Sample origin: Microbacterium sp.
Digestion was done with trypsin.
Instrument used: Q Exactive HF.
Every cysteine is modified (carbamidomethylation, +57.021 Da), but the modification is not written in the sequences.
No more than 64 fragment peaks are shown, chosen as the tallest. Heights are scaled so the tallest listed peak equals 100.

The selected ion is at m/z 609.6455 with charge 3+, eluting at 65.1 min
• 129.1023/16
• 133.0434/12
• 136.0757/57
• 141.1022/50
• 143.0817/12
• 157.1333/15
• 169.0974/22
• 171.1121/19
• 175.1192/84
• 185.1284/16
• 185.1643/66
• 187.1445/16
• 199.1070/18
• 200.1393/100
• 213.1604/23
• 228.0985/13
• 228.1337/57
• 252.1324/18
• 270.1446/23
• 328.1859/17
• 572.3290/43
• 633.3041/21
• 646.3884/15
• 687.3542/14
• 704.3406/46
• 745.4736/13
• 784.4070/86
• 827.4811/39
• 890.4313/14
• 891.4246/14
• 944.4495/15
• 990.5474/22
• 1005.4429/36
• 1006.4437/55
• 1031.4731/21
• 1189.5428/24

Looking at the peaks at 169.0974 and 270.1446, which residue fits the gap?
Here the gap is 101.0472, a match for threonine (T) with its residue mass of 101.0477.

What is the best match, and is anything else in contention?
APTLAALGTSCPDHFLR (99%)

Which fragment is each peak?
133.0434 = immonium C(cam), 141.1022 = a2, 169.0974 = b2, 175.1192 = y1, 252.1324 = b3-H2O, 270.1446 = b3, 572.3290 = y4, 687.3542 = y5, 784.4070 = y6, 944.4495 = y7, 1031.4731 = y8, 1189.5428 = y10
Probable second peptide in the scan: VLDWAMTPER, 2+, precursor 609.30. Ions: 213.1604 = b2, 328.1859 = b3, 633.3041 = y5, 704.3406 = y6, 1005.4429 = y8